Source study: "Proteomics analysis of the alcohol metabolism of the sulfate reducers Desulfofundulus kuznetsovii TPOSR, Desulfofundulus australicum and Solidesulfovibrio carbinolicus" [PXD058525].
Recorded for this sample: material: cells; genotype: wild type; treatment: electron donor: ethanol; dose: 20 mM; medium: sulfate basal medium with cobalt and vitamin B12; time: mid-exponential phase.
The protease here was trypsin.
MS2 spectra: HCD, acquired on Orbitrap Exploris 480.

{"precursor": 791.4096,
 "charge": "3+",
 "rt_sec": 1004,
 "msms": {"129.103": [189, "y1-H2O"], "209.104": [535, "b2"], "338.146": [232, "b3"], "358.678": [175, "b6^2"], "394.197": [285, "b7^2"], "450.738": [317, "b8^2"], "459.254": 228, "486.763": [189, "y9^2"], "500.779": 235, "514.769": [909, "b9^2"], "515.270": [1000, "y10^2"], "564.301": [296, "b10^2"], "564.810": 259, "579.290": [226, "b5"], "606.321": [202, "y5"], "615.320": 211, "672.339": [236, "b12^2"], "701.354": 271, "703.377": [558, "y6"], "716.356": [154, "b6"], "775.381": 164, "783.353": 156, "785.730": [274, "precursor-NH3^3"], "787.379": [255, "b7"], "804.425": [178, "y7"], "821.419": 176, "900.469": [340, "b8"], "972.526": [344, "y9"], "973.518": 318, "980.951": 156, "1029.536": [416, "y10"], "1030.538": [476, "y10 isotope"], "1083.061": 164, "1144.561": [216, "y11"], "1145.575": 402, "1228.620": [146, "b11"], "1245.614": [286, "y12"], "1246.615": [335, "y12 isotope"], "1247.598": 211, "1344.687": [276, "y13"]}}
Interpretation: AHELQHALQVTDGPATPAEMKK [near certain, 99%]
Mods: none
Molecular formula: C102H166N30O33S
Monoisotopic mass: 2371.1954 Da
Error: +4.9 ppm
Bonds covered: 14 of 21
Neutral mass: 2371.207 Da
Order not shown by the fragments: A1-H2, L4-Q5, P14-A15, A18-K22